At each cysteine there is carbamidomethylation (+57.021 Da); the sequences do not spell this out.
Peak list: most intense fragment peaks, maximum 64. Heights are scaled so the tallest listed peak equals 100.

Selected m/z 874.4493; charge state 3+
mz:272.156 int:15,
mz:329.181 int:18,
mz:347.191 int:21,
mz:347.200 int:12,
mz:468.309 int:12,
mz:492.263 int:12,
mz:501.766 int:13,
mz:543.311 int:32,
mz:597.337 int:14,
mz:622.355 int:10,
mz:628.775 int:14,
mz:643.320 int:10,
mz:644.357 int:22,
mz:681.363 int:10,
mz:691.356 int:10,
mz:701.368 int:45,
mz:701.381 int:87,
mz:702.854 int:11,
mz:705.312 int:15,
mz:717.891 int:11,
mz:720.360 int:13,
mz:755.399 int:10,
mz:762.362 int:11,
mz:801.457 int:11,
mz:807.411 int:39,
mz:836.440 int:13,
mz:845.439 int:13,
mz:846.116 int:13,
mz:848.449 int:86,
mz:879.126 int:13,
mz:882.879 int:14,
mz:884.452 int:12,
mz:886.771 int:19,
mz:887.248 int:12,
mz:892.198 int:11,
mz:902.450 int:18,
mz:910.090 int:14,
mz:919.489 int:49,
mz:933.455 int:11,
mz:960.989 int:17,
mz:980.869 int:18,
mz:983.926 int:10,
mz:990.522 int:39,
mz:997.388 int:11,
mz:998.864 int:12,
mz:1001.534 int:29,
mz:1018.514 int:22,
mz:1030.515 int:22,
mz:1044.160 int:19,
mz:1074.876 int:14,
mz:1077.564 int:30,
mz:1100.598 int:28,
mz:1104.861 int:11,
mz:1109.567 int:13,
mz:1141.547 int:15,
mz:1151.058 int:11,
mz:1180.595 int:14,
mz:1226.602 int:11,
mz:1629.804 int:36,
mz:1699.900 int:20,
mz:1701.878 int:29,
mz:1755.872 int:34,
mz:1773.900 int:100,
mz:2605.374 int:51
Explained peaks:
y3 +EAK	347.19
y5 +PV	543.31
y5++	272.16
y6 +T	644.36
y7 +G	701.38
y8 +F	848.45
y9 +A	919.49
y10 +A	990.52
y11 +S	1077.56
b8	902.45
b9 +V	1001.53
b10 +V	1100.60
b17	1773.90
b18++ +F	960.99
y3-H2O	329.18
y17-H2O	1701.88
b5-H2O	597.34
b8-H2O	884.45
b9-H2O++	492.26
b12-NH3++	643.32
b15-H2O++	807.41
b17-H2O	1755.87
Interpretation: FEKPIDATVVSDELSAAFGTPVEAK
Reliability: 0.90
Modified residues: none
Elemental formula: C118H185N27O40
Monoisotopic mass: 2620.3272 Da
Precursor mass error: -0.4 ppm
Bond coverage: 11 of 24
From protein: Multifunctional fusion protein (secDF, Q5I6C2)
Position in protein: 715-739
Organism: Flavobacterium johnsoniae
Residues whose order the peaks leave open: F1-T8, S11-L14, P21-V22, E23-K25

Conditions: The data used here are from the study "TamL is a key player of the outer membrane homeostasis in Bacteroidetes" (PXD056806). Sample origin: Flavobacterium johnsoniae. Digested with trypsin. The instrument in this experiment was timsTOF Pro.